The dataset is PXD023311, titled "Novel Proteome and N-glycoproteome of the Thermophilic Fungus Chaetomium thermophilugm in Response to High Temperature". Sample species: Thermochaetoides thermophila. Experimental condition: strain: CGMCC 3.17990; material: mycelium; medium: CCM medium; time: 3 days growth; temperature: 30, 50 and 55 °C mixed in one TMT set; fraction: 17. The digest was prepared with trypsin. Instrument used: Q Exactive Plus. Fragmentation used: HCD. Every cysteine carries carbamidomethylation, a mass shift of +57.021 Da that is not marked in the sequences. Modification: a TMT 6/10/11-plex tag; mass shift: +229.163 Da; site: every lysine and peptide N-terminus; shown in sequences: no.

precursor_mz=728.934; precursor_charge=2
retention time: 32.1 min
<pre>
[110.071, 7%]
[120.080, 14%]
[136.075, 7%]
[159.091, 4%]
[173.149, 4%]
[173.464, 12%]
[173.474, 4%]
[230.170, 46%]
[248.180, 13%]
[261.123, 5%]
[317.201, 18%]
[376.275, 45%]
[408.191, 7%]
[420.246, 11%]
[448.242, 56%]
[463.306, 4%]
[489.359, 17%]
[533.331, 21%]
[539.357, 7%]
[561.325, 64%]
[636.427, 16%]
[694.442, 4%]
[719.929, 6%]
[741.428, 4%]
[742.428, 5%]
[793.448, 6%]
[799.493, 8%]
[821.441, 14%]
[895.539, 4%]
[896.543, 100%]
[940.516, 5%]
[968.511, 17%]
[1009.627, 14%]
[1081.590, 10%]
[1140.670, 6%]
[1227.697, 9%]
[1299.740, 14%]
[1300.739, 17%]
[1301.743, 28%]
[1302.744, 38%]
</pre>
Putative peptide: SMLPYFIK (confident)
Formula: C65[13C]8H115N11[15N]2O15S
Bond coverage: 7 of 7
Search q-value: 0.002
Order taken from the database: none
Explained peaks: 376.275 is y1 | 489.359 is y2 | 636.427 is y3 | 799.493 is y4 | 896.543 is y5 | 1009.627 is y6 | 1140.670 is y7 | 317.201 is b1 | 448.242 is b2 | 561.325 is b3 | 821.441 is b5 | 968.511 is b6 | 1081.590 is b7 | 420.246 is a2 | 533.331 is a3 | 793.448 is a5 | 940.516 is a6 | 719.929 is precursor-H2O++ | 261.123 is internal PY | 408.191 is internal PYF | 120.080 is F immonium | 136.075 is Y immonium | 230.170 is intact tag